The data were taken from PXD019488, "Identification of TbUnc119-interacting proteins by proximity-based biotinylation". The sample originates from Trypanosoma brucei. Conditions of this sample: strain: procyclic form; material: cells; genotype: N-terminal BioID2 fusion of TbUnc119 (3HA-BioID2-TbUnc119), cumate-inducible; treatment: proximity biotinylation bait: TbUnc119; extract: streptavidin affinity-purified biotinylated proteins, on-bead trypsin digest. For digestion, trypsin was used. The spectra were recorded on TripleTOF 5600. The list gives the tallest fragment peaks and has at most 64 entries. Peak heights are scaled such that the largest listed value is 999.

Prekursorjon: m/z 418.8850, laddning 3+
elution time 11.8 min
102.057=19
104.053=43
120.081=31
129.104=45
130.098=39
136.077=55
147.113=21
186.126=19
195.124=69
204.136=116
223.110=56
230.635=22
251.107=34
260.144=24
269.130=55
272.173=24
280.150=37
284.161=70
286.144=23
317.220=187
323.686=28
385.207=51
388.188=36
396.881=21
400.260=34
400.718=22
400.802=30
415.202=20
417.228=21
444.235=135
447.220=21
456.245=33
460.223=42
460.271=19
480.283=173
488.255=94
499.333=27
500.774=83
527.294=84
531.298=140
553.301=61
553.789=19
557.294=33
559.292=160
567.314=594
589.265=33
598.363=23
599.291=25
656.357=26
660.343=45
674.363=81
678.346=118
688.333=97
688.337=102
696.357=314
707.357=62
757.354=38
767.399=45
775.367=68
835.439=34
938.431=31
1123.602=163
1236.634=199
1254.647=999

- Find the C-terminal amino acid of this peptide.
  Lysine, written K.

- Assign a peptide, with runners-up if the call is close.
  MKEVAESYLGK [0.99]

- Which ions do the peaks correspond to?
  147.113 is y1+; 204.136 is y2+; 317.220 is y3+; 480.283 is y4+; 567.314 is y5+; 284.161 is y5++; 696.357 is y6+; 767.399 is y7+; 1123.602 is y10+; 260.144 is b2+; 488.255 is b4+; 559.292 is b5+; 280.150 is b5++; 688.333 is b6+; 775.367 is b7+; 388.188 is b7++; 938.431 is b8+; 129.104 is y1-H2O+; 186.126 is y2-H2O+; 678.346 is y6-H2O+; 553.301 is y10-H2O++; 553.789 is y10-NH3++; 757.354 is b7-H2O+; 531.298 is a5+; 660.343 is a6+; 1254.647 is parent+; 104.053 is immonium M; 136.077 is immonium Y

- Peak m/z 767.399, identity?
  m/z 767.399, ion y7+, the last 7 residues (AESYLGK), charge 1+.

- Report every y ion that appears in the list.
  y1, y2, y3, y4, y5, y6, y7 and y10.

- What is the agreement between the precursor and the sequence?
  The expected m/z is 418.8848, making the error +0.5 ppm.